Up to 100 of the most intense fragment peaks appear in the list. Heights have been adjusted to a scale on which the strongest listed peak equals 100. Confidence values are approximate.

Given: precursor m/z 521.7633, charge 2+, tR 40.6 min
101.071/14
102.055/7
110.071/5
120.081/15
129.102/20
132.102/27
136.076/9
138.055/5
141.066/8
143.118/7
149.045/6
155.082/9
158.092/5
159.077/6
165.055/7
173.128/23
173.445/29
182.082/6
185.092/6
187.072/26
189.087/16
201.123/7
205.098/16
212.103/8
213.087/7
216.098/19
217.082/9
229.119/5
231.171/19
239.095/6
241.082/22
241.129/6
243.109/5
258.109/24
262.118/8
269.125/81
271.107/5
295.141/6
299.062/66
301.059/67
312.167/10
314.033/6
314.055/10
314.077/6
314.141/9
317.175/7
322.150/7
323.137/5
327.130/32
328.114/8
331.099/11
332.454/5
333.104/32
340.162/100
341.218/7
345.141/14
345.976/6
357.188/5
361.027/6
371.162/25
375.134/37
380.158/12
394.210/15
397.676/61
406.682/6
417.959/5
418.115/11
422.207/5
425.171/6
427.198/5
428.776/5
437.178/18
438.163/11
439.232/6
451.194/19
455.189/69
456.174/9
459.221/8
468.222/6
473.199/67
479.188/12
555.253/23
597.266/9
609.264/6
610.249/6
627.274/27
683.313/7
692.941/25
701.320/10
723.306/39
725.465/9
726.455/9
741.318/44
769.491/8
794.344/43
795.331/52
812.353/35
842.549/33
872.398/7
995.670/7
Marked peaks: a1+ at 101.07, Imm-E at 102.06, y1+ at 132.10, y2+ at 231.17, b2-NH3+ at 241.08, internal-GNA at 243.11, b2+ at 258.11, internal-PGN at 269.13, b3-H2O+ at 327.13, b3-NH3+ at 328.11, internal-PGNA at 340.16, b3+ at 345.14, internal-PGNAV at 439.23, b4-H2O+ at 455.19, b4-NH3+ at 456.17, b4+ at 473.20, b6-H2O+ at 609.26, b6-NH3+ at 610.25, b6+ at 627.27, b7-H2O+ at 723.31, b7+ at 741.32, b8-H2O+ at 794.34, b8-NH3+ at 795.33, b8+ at 812.35
Possible peptides:
  QESQPGNAVI 99%
Modifications: none
Chemical formula: C43H71N13O17
Calculated mass: 1041.5091 Da
Share of listed intensity explained: 43%
Cleavages seen: 7 of 9
Precursor neutral mass: 1041.512 Da
Order taken from the database: Q1-E2, P5-G6

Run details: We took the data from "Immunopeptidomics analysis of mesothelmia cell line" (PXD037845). The sample comes from Homo sapiens. No protease was added before measurement. These spectra were measured on Orbitrap Fusion.